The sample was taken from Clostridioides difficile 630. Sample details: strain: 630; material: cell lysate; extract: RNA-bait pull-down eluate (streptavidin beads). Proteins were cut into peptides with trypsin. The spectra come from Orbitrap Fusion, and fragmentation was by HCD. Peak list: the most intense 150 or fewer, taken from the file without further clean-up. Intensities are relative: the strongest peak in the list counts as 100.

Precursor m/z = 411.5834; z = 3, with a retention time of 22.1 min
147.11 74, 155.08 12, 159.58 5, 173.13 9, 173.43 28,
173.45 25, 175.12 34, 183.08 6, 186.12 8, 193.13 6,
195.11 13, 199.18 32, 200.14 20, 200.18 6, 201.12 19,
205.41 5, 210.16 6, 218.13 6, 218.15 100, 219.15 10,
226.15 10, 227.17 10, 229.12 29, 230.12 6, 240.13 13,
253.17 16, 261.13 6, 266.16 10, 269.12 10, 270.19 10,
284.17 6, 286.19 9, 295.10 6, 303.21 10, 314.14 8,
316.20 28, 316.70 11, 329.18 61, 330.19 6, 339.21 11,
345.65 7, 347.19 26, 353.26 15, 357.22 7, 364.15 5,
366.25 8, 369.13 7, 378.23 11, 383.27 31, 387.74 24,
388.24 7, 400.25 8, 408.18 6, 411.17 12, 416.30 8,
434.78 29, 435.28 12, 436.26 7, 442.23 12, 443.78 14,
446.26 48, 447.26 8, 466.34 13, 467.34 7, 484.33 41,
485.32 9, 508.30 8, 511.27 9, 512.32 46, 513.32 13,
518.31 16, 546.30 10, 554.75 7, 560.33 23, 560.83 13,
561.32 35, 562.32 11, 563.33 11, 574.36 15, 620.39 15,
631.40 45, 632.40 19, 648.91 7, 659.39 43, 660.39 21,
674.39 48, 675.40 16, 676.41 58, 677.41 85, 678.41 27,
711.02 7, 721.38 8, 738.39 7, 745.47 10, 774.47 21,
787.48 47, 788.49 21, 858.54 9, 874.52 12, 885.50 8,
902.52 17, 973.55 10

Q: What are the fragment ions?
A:
  147.11 y1
  218.15 y2
  347.19 y3
  446.26 y4
  574.36 y5
  560.33 y9++
  227.17 b2
  383.27 b3
  512.32 b4
  659.39 b5
  787.48 b6
  443.78 b7++
  508.30 b8++
  200.14 y2-H2O
  201.12 y2-NH3
  329.18 y3-H2O
  366.25 b3-NH3
  434.78 b7-H2O++
  199.18 a2
  484.33 a4
  631.40 a5
  546.30 internal LREF
  200.18 a2 13C
  219.15 y2 13C
  330.19 y3-H2O 13C
  435.28 b7-H2O++ 13C
  513.32 b4 13C
  560.83 y9++ 13C
  632.40 a5 13C
  660.39 b5 13C
  788.49 b6 13C

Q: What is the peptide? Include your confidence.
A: LLREFKVEAK
Assignment confidence: 0.99
Could also be: none

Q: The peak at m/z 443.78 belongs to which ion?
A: m/z 443.78: b7++, the first 7 residues (LLREFKV), charge 2+.